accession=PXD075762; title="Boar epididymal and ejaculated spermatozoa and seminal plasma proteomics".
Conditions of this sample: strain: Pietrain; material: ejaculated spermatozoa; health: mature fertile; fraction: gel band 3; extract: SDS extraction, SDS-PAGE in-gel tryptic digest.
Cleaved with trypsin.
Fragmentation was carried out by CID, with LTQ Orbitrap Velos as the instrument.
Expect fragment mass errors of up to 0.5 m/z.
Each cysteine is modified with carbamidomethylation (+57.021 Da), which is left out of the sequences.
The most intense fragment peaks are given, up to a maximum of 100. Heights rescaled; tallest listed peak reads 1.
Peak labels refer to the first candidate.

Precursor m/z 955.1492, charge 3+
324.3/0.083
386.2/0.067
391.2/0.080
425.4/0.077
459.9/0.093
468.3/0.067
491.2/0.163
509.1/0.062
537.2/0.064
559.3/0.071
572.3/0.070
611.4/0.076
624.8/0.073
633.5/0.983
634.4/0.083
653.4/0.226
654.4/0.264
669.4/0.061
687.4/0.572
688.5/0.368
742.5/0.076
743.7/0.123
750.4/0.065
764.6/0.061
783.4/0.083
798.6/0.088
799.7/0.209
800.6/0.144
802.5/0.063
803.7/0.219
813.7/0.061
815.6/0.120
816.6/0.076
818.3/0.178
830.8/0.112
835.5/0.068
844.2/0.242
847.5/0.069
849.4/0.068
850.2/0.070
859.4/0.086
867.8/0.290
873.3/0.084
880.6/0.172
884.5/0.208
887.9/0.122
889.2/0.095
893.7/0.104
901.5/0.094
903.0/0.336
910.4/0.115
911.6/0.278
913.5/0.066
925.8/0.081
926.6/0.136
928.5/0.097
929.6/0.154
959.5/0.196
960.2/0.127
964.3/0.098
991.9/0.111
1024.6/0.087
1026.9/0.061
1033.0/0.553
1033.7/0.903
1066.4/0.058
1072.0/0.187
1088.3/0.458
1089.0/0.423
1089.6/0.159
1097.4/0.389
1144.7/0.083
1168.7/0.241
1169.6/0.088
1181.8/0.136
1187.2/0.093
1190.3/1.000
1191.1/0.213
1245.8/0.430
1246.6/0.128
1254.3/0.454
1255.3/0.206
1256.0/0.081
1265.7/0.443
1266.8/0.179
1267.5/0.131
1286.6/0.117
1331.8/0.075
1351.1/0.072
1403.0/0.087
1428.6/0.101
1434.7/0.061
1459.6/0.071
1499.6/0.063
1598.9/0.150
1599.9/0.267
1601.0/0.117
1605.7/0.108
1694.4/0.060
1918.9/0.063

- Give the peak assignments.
  y20++ = 1190.3 | y11++ = 633.5 | y6+ = 687.4 | y18++ = 1033.0 | y21++ = 1254.3 | y11+ = 1265.7 | b19++ = 1089.0 | y19++ = 1097.4 | y15++ = 867.8 | b6-NH3+ = 654.4 | y10+ = 1168.7 | b6-H2O+ = 653.4 | y14++ = 803.7 | y17++ = 959.5 | y11+ iso1 = 1266.8 | y4+ = 491.2 | b14+ = 1598.9 | y7+ = 815.6 | y14+ = 1605.7 | b8-H2O+ = 928.5 | b21++ = 1187.2 | y10+ iso1 = 1169.6 | y7+ iso1 = 816.6 | y5-H2O+ = 572.3 | y3-H2O+ = 386.2 | b5-NH3+ = 468.3

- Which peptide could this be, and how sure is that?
  GSLVQWQFPSKPNEPPQQQPVSEQK [confident]

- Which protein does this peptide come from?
  Uncharacterized protein (A0A8D1XW70), residues 190 to 214 (shared; other genes: 3).